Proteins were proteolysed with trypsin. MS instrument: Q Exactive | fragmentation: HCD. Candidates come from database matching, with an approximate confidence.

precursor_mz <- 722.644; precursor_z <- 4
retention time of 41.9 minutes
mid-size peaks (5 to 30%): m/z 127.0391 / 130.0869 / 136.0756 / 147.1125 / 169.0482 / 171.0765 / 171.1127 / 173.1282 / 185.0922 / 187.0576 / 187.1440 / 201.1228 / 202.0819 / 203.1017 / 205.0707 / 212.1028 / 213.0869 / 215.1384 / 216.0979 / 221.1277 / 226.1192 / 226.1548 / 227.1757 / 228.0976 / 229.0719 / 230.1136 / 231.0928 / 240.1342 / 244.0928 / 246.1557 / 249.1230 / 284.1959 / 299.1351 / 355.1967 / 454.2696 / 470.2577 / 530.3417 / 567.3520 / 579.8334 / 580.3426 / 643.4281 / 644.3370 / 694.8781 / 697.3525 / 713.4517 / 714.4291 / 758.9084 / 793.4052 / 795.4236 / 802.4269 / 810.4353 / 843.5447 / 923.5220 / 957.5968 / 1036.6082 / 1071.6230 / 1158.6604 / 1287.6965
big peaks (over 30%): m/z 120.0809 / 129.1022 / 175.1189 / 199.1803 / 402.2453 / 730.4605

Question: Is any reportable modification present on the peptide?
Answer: Modifications to report: none.

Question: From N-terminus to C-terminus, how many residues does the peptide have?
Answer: A total of 28 residues.

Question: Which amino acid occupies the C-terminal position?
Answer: Arginine (R).

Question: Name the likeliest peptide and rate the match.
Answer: LIGADPKEVIFTSGATESNNISLKGVAR - 0.99

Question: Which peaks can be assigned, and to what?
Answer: 175.1189: y1 | 246.1557: y2 | 402.2453: y4 | 530.3417: y5 | 643.4281: y6 | 730.4605: y7 | 843.5447: y8 | 957.5968: y9 | 1071.6230: y10 | 1158.6604: y11 | 579.8334: y11++ | 1287.6965: y12 | 694.8781: y13++ | 758.9084: y15++ | 802.4269: y16++ | 227.1757: b2 | 284.1959: b3 | 470.2577: b5 | 923.5220: b9 | 1036.6082: b10 | 793.4052: y16-H2O++ | 199.1803: a2 | 171.1127: internal IG | 173.1282: internal IS-CO | 185.0922: internal DP-CO | 201.1228: internal IS | 202.0819: internal SN | 212.1028: internal GAT-H2O | 213.0869: internal DP | 216.0979: internal SGA | 221.1277: internal FT-CO | 226.1548: internal PK | 230.1136: internal GAT | 244.0928: internal GAD | 249.1230: internal FT | 355.1967: internal PKE | 454.2696: internal PKEV | 567.3520: internal PKEVI | 120.0809: immonium F

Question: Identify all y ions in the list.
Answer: y1, y2, y4, y5, y6, y7, y8, y9, y10, y11, y12, y13, y15 and y16.

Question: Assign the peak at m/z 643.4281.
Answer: The peak at m/z 643.4281 is the ion y6, which here means the last 6 residues (LKGVAR), charge 1+.

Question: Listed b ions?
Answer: b2, b3, b5, b9 and b10.

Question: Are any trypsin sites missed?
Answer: Missed cleavages: 2; C-terminal to K7 and K24.